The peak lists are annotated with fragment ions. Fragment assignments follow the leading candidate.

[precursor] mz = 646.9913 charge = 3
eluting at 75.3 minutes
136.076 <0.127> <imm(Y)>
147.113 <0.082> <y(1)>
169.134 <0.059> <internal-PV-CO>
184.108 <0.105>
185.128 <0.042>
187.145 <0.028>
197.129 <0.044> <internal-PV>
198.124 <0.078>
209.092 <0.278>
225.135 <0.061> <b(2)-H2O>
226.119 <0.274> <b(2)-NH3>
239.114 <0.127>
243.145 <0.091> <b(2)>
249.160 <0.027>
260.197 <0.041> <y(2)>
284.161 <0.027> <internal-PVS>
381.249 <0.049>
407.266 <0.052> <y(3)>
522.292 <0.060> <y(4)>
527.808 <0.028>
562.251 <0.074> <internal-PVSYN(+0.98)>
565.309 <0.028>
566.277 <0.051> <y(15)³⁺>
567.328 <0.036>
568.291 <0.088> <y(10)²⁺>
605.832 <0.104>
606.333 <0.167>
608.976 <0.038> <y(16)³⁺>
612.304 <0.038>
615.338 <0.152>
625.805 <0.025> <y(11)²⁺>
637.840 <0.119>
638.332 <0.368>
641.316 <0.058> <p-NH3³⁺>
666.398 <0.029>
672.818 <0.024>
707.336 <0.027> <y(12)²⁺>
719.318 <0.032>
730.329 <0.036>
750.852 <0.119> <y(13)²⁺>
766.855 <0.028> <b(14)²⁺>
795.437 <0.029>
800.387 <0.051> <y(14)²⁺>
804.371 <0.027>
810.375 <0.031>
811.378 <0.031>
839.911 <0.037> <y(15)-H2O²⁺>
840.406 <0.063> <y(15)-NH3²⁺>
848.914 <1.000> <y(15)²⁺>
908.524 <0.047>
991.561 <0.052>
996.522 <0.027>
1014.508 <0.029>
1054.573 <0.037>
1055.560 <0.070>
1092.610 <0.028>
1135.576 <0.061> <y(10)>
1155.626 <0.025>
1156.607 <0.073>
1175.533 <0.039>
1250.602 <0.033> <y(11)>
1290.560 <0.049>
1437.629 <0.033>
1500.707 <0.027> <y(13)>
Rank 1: NKPVSYN(+0.98)GGREVDDFLK
Chance of being right: 99%
Other candidates: none found
Calculated mass: 1937.9483 Da
Precursor error: +1.9 ppm
Matched intensity: 52%
Order not fixed by the main ion series: G8-D13

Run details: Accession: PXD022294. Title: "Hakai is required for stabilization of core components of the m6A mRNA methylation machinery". The sample originates from Drosophila melanogaster. enzyme=trypsin. For these measurements the instrument was Q Exactive Plus and fragmentation was done by HCD.